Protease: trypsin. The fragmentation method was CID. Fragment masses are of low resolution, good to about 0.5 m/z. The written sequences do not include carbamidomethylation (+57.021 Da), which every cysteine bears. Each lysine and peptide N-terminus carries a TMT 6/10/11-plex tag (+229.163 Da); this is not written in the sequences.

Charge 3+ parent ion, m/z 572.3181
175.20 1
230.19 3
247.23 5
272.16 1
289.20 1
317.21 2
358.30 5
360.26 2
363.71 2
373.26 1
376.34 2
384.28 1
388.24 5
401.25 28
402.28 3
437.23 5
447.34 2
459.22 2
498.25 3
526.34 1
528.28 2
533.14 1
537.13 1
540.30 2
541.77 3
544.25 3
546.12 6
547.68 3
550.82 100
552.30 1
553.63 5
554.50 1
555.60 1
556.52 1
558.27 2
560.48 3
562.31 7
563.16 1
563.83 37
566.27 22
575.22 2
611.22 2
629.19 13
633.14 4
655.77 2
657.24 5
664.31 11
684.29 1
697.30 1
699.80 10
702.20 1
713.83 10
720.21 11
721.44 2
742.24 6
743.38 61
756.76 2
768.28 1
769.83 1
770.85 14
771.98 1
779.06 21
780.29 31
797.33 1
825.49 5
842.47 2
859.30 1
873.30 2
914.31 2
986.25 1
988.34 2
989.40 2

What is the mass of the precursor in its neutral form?
1713.932 Da, the result of (m/z minus 1.00728) times 3.

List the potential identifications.
SAPSGPVR(me)SSSGLGGR
Estimated probability: 90%

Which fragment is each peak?
230.19 [y5(2+)], 546.12 [y6], 633.14 [y7], 720.21 [y8], 664.31 [y14(2+)], 699.80 [y15(2+)], 388.24 [b2], 629.19 [b5], 825.49 [b7], 498.25 [b8(2+)], 541.77 [b9(2+)], 657.24 [b12(2+)], 713.83 [b13(2+)], 742.24 [b14(2+)], 770.85 [b15(2+)], 873.30 [y9-17], 566.27 [p-18(3+)]